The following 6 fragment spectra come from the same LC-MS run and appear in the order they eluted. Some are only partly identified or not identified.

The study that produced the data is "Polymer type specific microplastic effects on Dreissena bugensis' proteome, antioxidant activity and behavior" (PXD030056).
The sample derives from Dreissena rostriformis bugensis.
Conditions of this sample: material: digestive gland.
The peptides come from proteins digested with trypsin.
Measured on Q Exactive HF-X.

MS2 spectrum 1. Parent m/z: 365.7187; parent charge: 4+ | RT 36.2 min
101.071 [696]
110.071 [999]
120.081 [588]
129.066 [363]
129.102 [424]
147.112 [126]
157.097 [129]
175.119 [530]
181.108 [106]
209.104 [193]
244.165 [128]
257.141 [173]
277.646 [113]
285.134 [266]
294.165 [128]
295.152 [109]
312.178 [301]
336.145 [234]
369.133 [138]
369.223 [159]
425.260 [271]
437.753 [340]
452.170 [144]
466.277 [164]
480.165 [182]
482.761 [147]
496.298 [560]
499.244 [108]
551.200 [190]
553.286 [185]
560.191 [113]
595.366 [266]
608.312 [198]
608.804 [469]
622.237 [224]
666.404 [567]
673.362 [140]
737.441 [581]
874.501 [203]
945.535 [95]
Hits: unknown

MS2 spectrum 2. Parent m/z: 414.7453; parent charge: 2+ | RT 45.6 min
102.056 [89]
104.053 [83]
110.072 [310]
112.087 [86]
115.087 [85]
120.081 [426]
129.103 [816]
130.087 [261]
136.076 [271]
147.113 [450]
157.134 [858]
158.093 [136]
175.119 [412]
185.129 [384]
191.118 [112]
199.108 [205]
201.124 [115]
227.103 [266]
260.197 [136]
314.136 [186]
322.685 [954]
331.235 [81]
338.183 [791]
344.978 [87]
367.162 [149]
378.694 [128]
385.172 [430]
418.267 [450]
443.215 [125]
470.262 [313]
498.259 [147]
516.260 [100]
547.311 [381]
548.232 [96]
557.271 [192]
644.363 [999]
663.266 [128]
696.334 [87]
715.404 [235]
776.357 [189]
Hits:
1) IAPESALK (0.98)
Calculated monoisotopic mass: 827.4753 Da
Cleavages seen: 7 of 7
Assigned peaks:
- 102.056: immonium E
- 129.103: y1-18
- 130.087: y1-17
- 147.113: y1
- 157.134: a2
- 185.129: b2
- 199.108: int(PE-28)
- 201.124: y4-17^2
- 227.103: int(PE)
- 260.197: y2
- 314.136: int(PES)
- 322.685: y6^2
- 331.235: y3
- 385.172: int(APES)
- 418.267: y4
- 470.262: a5
- 498.259: b5
- 547.311: y5
- 644.363: y6
- 715.404: y7

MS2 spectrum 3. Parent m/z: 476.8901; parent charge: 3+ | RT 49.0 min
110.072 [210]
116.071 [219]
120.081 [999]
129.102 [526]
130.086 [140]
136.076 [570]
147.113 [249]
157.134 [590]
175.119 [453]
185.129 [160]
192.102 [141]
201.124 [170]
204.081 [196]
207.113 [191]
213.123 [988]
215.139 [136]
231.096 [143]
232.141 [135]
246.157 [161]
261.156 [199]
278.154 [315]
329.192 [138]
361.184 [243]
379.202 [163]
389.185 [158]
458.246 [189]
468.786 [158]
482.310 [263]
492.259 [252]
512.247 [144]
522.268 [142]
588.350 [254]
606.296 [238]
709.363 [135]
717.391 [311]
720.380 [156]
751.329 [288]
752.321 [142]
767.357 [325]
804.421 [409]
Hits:
1) RATYNADDFEAR (0.90)
Calculated monoisotopic mass: 1427.6430 Da
Cleavages seen: 7 of 11
Assigned peaks:
- 120.081: immonium F
- 136.076: immonium Y
- 175.119: y1
- 246.157: y2
- 329.192: b3
- 492.259: b4
- 522.268: y4
- 606.296: b5
- 752.321: y6

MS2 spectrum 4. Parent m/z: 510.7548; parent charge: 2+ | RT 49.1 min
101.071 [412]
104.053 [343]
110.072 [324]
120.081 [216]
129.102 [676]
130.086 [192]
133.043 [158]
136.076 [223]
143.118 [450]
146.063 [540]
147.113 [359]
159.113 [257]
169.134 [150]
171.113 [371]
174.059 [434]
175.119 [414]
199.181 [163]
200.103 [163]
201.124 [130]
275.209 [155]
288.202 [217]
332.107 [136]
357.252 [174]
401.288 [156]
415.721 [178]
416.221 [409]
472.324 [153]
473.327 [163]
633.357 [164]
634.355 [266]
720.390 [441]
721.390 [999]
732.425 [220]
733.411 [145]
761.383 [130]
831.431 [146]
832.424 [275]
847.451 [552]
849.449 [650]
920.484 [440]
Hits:
1) [+42.0106]-MDSELQKK (0.70)
Assigned peaks:
- 101.071: immonium Q
- 104.053: immonium M
- 129.102: y1-18
- 130.086: y1-17
- 146.063: a1
- 147.113: y1
- 174.059: b1
- 275.209: y2
- 332.107: int(DSE)
- 415.721: y7-17^2
- 732.425: y6
- 847.451: y7

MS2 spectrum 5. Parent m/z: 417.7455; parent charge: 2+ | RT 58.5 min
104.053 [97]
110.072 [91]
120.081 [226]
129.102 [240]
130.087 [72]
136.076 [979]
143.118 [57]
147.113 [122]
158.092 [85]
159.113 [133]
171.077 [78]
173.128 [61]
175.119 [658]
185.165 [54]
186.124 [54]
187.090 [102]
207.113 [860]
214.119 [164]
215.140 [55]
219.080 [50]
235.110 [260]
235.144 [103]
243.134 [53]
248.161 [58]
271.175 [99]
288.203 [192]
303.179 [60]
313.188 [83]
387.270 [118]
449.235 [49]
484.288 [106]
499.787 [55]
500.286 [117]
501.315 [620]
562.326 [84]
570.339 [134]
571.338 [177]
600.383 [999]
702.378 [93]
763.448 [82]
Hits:
1) AYVNVIR (0.95)
Calculated monoisotopic mass: 833.4759 Da
Cleavages seen: 6 of 6
Assigned peaks:
- 136.076: immonium Y
- 158.092: y1-17
- 175.119: y1
- 186.124: int(VN-28)
- 207.113: a2
- 214.119: int(VN)
- 235.110: b2
- 271.175: y2-17
- 288.203: y2
- 313.188: int(VNV)
- 387.270: y3
- 484.288: y4-17
- 501.315: y4
- 600.383: y5
- 763.448: y6

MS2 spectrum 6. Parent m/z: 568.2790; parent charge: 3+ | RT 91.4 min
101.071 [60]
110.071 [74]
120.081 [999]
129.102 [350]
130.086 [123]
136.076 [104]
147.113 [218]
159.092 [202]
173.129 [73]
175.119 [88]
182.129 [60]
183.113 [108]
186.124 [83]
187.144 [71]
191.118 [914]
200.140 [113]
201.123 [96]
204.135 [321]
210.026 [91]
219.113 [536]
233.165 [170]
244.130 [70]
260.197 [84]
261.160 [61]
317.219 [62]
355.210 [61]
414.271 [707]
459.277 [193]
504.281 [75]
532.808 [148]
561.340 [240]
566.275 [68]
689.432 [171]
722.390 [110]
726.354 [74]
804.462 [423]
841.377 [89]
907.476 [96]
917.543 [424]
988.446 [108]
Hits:
1) QSWSILFDNEQHAK (0.90)
Calculated monoisotopic mass: 1701.8111 Da
Cleavages seen: 5 of 13
Assigned peaks:
- 101.071: a1
- 110.071: immonium H
- 120.081: immonium F
- 129.102: y1-18
- 130.086: y1-17
- 147.113: y1
- 159.092: immonium W
- 200.140: y2-18
- 201.123: y2-17
- 355.210: y3
- 726.354: y6
- 841.377: y7
- 988.446: y8